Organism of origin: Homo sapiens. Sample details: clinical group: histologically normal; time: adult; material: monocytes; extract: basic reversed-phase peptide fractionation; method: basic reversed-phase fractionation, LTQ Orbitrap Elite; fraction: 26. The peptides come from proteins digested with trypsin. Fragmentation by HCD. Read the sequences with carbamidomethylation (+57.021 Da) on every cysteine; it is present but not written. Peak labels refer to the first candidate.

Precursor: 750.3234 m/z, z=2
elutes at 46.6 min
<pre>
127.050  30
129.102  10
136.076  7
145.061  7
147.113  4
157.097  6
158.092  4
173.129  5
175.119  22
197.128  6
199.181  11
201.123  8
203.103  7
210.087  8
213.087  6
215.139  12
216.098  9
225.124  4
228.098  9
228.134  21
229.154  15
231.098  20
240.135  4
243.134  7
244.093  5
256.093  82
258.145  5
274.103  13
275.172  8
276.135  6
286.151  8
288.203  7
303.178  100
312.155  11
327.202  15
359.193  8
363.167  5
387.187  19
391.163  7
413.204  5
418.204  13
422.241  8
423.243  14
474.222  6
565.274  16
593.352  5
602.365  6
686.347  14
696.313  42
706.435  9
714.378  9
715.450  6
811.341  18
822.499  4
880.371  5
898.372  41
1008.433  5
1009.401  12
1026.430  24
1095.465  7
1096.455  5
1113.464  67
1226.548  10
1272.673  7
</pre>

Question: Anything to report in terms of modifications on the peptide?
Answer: Modified: yes (carbamylation on the N-terminus).

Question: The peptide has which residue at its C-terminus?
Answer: Arginine (R)

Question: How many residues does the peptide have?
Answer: 12 residues in total.

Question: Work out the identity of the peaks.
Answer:
145.061  b1
158.092  y1-NH3
173.129  LS-CO internal
175.119  y1
201.123  LS internal
215.139  EL-CO internal
216.098  SQ internal
225.124  EL-H2O internal
243.134  EL internal
244.093  DQ internal
256.093  b2-H2O
274.103  b2
286.151  y2-NH3
303.178  y2
359.193  a3
387.187  b3
391.163  FDQ internal
418.204  y3
474.222  b4
565.274  y4
696.313  y5
811.341  y6
898.372  y7
1009.401  y8-NH3
1026.430  y8
1113.464  y9
1226.548  y10

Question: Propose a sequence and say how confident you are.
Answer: [+43.0058]-TELSQSDMFDQR
Match confidence: firm, 99%

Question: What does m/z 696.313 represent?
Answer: For m/z 696.313, the assignment is y5: the last 5 residues (MFDQR), charge 1+.